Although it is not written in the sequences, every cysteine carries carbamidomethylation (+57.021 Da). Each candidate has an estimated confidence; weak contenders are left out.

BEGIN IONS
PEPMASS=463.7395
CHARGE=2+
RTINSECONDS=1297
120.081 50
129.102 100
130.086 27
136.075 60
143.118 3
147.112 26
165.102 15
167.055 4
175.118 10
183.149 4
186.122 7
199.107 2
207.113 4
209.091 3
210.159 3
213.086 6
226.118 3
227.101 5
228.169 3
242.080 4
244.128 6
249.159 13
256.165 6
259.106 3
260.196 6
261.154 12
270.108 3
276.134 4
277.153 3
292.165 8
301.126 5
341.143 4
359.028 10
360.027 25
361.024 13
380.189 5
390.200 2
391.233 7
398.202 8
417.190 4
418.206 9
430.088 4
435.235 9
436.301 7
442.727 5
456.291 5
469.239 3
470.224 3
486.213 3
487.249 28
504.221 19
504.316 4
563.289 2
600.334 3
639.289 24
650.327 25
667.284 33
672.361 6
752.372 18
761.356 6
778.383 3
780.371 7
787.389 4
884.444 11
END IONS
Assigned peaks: 147.112 y1 | 260.196 y2 | 417.190 b3 | 504.221 b4 | 667.284 b5 | 780.371 b6 | 129.102 y1-H2O | 130.086 y1-NH3 | 486.213 b4-H2O | 639.289 a5 | 752.372 a6 | 136.075 Imm-Y
Assignment: RMESYIK
Match confidence: 90%
Competing matches: -
Modified residues: none | Molecular formula: C40H67N11O12S | Precursor mass error: -5.1 ppm | Bonds covered: 4 of 6
Another precursor seems to contribute: FQSQPYR (2+, m/z 463.23): 175.118 y1 | 276.134 b2 | 435.235 y3 | 563.289 y4 | 650.327 y5 | 778.383 y6

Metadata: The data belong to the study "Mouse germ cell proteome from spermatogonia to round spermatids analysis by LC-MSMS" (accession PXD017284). The origin of the sample is Mus musculus. The sample: material: male germ cells; fraction: fraction 3. The digest was prepared with trypsin. Instrument: Q Exactive HF, HCD.